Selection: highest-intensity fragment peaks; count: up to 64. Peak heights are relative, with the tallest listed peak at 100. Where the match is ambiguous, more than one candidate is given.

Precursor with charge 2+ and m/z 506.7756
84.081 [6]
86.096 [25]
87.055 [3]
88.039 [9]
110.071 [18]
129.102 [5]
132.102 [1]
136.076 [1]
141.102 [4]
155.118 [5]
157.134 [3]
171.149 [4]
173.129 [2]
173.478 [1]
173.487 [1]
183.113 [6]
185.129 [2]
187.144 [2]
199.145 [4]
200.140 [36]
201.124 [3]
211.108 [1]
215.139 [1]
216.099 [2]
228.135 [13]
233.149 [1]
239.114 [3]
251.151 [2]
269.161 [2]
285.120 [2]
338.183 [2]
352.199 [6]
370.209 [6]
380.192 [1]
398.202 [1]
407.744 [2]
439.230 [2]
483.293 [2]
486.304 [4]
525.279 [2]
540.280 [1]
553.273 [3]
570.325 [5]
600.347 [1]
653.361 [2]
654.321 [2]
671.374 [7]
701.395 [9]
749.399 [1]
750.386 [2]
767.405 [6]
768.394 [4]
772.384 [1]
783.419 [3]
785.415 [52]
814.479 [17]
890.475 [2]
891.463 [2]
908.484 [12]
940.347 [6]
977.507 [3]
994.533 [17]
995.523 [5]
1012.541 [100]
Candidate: NINTSLHTL, near certain
Molecular formula: C43H73N13O15
Monoisotopic mass: 1011.5349 Da
Mass error: +1.7 ppm
Intensity explained: 68%
Bonds covered: 7 of 8
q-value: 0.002
Protein match: Kinesin-like protein KIF20A (KIF20A, O95235)
Species: Homo sapiens
Neutral mass: 1011.537 Da
Order not fixed by the main ion series: N1-I2
Annotation:
mz,ion
86.096,imm(L/I)
87.055,a1
110.071,imm(H)
132.102,y1
173.129,internal SL-CO
183.113,internal SL-H2O
200.140,a2
201.124,internal SL
211.108,b2-NH3
215.139,y2-H2O
216.099,internal NT
228.135,b2
233.149,y2
239.114,internal HT
251.151,internal LH
338.183,internal SLH
352.199,y3-H2O
370.209,y3
439.230,internal TSLH
483.293,y4
570.325,y5
653.361,y6-H2O
671.374,y6
767.405,y7-H2O
768.394,y7-NH3
785.415,y7
1012.541,parent

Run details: The analysed material came from Homo sapiens. The peptides under study were measured in the absence of a protease digestion step. The data come from Orbitrap Fusion.